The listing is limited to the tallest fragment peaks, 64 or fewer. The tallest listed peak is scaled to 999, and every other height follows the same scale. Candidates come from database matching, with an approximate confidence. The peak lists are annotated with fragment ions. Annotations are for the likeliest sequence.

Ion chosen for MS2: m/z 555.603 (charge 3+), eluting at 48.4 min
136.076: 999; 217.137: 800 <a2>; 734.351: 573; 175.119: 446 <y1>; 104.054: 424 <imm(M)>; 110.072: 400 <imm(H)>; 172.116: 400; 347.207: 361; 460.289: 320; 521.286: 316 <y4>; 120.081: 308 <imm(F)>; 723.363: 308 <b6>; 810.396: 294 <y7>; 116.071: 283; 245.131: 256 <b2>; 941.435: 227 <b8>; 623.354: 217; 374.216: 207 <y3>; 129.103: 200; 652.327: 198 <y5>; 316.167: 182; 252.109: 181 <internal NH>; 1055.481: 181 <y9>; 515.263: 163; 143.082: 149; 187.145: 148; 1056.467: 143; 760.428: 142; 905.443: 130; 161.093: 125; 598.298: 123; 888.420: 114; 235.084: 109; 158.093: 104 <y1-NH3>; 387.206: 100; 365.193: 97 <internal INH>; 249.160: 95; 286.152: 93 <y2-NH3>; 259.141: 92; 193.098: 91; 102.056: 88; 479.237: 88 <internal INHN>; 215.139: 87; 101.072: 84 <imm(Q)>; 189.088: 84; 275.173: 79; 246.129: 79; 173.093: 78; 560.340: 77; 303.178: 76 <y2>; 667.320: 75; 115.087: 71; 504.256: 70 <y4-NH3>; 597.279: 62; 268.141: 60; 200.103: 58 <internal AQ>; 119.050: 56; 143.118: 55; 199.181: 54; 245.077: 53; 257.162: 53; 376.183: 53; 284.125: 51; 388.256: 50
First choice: MIINHNMSAMFAQR as its M+1 isotope, probability 0.90
Formula: C70H114N22O19S3
Share of listed intensity explained: 44%
Bond coverage: 10 of 13
Neutral mass: 1663.787 Da (M+1 peak)
Order taken from the database: M1-I2, I3-H5
Probable co-eluting peptide: YGLREDPGKGYDELYIATR (4+, m/z 554.78): 347.207 is y3, 460.289 is y4, 623.354 is y5, 734.351 is b6, 888.420 is b8

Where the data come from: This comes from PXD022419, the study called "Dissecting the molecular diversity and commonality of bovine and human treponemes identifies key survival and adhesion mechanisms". Sample conditions: material: cell pellet. The proteins underwent trypsin digestion. Analysis was carried out on Q Exactive.